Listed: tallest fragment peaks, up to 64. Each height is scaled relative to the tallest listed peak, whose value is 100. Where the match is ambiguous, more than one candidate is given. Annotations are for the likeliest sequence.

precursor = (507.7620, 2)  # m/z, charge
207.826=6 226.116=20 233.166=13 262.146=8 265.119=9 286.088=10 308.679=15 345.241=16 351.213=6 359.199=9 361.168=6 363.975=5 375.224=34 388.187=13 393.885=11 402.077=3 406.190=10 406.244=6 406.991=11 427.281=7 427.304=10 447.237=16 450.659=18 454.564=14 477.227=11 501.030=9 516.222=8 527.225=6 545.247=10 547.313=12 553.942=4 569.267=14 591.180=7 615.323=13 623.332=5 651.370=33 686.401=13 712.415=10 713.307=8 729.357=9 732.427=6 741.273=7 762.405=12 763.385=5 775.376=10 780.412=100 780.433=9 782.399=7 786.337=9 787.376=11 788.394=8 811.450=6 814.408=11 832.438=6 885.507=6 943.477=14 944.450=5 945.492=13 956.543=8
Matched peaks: 375.224 is y3, 651.370 is y5, 780.412 is y6, 943.477 is y7, 762.405 is y6-H2O, 763.385 is y6-NH3
Potential peptides:
* AYEYLIDK, high
Elemental formula: C48H71N9O15
Share of listed intensity explained: 28%
Backbone bonds with an ion: 4 of 7
Neutral mass: 1013.509 Da
Residues the ladder does not order: Y4-L5, I6-K8

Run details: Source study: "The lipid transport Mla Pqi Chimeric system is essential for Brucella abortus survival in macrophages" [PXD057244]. Species sampled: Brucella abortus. Experimental condition: material: cell lysate; extract: Strep-tag affinity pull-down of MpcA (MagStrep XT beads). Peptides were produced with trypsin as the protease. Acquired on timsTOF Pro.